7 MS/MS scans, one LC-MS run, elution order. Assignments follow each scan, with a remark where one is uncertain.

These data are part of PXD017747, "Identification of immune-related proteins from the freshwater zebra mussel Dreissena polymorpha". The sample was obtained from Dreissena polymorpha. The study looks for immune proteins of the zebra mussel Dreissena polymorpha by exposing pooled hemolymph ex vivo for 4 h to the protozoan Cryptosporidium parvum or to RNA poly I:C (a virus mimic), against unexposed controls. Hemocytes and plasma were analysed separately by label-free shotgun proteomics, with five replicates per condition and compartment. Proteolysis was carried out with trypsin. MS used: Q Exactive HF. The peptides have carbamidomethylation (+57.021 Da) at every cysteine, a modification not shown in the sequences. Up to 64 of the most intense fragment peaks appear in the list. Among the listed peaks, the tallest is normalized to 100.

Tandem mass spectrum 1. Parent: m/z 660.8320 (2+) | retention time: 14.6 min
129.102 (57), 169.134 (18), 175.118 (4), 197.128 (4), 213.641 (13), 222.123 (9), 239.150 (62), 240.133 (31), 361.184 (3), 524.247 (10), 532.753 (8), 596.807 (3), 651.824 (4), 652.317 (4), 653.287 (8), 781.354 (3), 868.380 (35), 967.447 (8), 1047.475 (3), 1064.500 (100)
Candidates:
* QKPVSQEYGER (almost certain, 99%)
Elemental formula: C56H89N17O20
Calculated mass: 1319.6470 Da
Matched intensity: 80%
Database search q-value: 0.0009
Labelled peaks: 169.134 (internal PV-CO); 175.118 (y1); 197.128 (internal PV); 239.150 (b2-H2O); 240.133 (b2-NH3); 361.184 (y3); 524.247 (y4); 532.753 (y9++); 596.807 (y10++); 651.824 (p-H2O++); 652.317 (p-NH3++); 653.287 (y5); 781.354 (y6); 868.380 (y7); 967.447 (y8); 1047.475 (y9-NH3); 1064.500 (y9)

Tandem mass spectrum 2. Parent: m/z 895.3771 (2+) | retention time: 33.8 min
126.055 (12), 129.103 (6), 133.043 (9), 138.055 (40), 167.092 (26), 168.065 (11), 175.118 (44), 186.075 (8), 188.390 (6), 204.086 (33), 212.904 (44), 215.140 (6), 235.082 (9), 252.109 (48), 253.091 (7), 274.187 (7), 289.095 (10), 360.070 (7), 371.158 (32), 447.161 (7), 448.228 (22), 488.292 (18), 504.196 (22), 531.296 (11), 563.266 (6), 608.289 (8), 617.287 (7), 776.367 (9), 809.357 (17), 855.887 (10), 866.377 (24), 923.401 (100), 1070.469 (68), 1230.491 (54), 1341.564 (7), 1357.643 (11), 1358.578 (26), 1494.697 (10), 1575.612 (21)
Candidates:
* ITGCQCFGGSNSCSVR (almost certain, 99%)
Elemental formula: C69H112N24O26S3
Calculated mass: 1788.7342 Da
Matched intensity: 45%
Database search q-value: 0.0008
Labelled peaks: 133.043 (Imm-C(cam)); 175.118 (y1); 215.140 (b2); 274.187 (y2); 289.095 (internal CQ); 608.289 (y5); 809.357 (y7); 866.377 (y8); 923.401 (y9); 1070.469 (y10); 1230.491 (y11); 1575.612 (y14)

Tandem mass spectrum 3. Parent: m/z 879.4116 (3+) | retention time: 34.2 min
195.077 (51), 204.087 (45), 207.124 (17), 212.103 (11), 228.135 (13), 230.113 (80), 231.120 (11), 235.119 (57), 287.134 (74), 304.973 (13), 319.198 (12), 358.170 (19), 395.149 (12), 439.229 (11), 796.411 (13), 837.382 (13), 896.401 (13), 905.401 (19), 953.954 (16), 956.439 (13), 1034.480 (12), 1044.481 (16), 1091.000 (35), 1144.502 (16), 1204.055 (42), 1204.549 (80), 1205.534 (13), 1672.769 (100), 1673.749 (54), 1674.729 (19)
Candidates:
* TQGAVICPHPAMQTTSCTSTTSTAK (highly likely, 90%)
Elemental formula: C106H178N32O40S3
Calculated mass: 2635.2040 Da
Matched intensity: 71%
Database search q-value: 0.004
Labelled peaks: 207.124 (internal PH-CO); 212.103 (b2-H2O); 228.135 (internal GAV); 230.113 (b2); 235.119 (internal PH); 287.134 (b3); 319.198 (y3); 358.170 (b4); 395.149 (internal CPH); 439.229 (b5-H2O); 796.411 (y8); 896.401 (y17-H2O++); 905.401 (y17++); 953.954 (y18++); 956.439 (y9); 1044.481 (b10-NH3); 1144.502 (y11); 1204.055 (y23++); 1204.549 (y23++ iso1); 1672.769 (y16)

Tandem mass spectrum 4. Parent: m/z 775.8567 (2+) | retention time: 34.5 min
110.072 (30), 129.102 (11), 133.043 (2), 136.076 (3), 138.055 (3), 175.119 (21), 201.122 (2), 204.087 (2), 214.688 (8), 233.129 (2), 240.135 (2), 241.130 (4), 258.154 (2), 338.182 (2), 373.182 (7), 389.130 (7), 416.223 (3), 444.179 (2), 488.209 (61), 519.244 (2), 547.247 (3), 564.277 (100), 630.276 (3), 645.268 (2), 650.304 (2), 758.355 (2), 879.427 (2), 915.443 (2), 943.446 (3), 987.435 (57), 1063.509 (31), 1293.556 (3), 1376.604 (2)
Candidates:
* TRDDPSSIDPYER (almost certain, 99%)
Elemental formula: C64H99N19O26
Calculated mass: 1549.7009 Da
Matched intensity: 76%
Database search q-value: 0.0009
Labelled peaks: 136.076 (Imm-Y); 175.119 (y1); 201.122 (internal SI); 241.130 (b2-NH3); 258.154 (b2); 373.182 (b3); 488.209 (b4); 547.247 (y4-NH3); 564.277 (y4); 879.427 (y7); 987.435 (b9); 1063.509 (y9); 1293.556 (y11); 1376.604 (b12)

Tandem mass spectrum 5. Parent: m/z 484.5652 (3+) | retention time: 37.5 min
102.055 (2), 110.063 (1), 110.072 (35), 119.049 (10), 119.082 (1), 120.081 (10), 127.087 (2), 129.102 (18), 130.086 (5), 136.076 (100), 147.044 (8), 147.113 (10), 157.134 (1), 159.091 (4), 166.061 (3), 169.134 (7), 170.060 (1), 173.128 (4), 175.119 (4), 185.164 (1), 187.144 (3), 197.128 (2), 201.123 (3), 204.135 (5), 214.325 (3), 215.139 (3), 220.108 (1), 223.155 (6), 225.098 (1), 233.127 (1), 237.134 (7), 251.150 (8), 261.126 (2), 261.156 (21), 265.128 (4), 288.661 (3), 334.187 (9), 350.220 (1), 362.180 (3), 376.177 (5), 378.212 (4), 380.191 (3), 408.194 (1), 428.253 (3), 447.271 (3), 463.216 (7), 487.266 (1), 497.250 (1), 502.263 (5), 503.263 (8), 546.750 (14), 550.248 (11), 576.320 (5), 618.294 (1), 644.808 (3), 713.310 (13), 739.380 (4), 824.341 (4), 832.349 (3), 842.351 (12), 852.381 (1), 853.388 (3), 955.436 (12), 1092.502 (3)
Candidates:
* YPVHLEYSSDGGK (almost certain, 99%)
Elemental formula: C65H94N16O22
Calculated mass: 1450.6729 Da
Matched intensity: 76%
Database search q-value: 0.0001
Labelled peaks: 102.055 (Imm-E); 110.072 (Imm-H); 129.102 (y1-H2O); 130.086 (y1-NH3); 136.076 (Imm-Y); 147.113 (y1); 169.134 (internal PV-CO); 197.128 (internal PV); 204.135 (y2); 223.155 (internal HL-CO); 233.127 (a2); 237.134 (internal VH); 251.150 (internal HL); 261.126 (b2); 261.156 (y3); 334.187 (internal PVH); 350.220 (internal VHL); 362.180 (internal HLE-H2O); 376.177 (y4); 380.191 (internal HLE); 447.271 (internal PVHL); 463.216 (y5); 497.250 (b4); 546.750 (y10++); 550.248 (y6); 644.808 (y12++); 713.310 (y7); 739.380 (b6); 824.341 (y8-H2O); 842.351 (y8); 955.436 (y9); 1092.502 (y10)

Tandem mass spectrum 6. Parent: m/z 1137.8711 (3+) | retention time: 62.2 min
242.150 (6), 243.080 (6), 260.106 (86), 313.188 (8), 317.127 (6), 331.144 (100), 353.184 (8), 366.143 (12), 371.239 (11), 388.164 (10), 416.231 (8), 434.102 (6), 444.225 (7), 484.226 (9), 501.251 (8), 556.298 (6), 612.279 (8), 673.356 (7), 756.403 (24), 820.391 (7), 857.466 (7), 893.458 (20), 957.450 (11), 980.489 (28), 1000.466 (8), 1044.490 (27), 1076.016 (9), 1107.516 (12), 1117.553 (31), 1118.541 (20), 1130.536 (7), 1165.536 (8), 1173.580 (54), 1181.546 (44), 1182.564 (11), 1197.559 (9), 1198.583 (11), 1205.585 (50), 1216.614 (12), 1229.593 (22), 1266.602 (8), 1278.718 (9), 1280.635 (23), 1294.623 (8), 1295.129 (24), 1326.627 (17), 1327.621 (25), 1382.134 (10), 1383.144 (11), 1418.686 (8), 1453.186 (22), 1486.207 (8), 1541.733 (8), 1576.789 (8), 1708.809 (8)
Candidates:
* MQALGMQGGQPVSQNLMCSIVHSHM[Oxidation]SQSPVR (highly likely, 90%)
Elemental formula: C139H231N45O45S5
Calculated mass: 3410.5774 Da
Matched intensity: 71%
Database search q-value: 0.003
Labelled peaks: 242.150 (internal ALG); 243.080 (b2-NH3); 260.106 (b2); 313.188 (internal QAL); 317.127 (internal GMQ); 331.144 (b3); 371.239 (y3); 416.231 (a4); 444.225 (b4); 484.226 (b5-NH3); 501.251 (b5); 673.356 (y6); 756.403 (y7-CH4SO); 820.391 (y7); 893.458 (y8-CH4SO); 957.450 (y8); 980.489 (y9-CH4SO); 1044.490 (y9); 1107.516 (y19++); 1117.553 (y10-CH4SO); 1173.580 (y21-CH4SO++); 1181.546 (y10); 1198.583 (b12); 1205.585 (y21++); 1216.614 (y11-CH4SO); 1280.635 (y11); 1294.623 (y24-CH4SO++); 1295.129 (y24-CH4SO++ iso1); 1326.627 (y24++); 1382.134 (y25-NH3++)

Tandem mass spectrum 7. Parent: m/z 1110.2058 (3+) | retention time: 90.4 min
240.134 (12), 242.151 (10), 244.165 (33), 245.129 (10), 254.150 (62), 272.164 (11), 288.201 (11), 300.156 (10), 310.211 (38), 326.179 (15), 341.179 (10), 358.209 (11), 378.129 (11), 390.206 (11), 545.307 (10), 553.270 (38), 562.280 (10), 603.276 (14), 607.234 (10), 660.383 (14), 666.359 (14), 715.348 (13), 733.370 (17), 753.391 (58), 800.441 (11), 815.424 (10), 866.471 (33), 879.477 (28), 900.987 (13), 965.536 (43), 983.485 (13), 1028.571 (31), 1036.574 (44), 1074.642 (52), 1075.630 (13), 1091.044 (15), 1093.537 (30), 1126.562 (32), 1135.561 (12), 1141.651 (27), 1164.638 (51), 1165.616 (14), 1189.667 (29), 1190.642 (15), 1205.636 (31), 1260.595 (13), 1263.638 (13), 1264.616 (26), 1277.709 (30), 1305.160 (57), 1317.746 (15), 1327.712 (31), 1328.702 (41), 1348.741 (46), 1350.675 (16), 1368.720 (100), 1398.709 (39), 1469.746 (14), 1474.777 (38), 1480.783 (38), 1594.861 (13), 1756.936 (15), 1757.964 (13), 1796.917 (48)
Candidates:
* MTQIM[Oxidation]FETFNCPAMYVAIQAVLSLYASGR (about even, 55%)
* MTQIMFETFNCPAM[Oxidation]YVAIQAVLSLYASGR (less likely, 30%)
Labelled peaks (best match): 390.206 (y4); 553.270 (y5); 666.359 (y6); 753.391 (y7); 866.471 (y8); 965.536 (y9); 1036.574 (y10); 1164.638 (y11); 1277.709 (y12); 1348.741 (y13)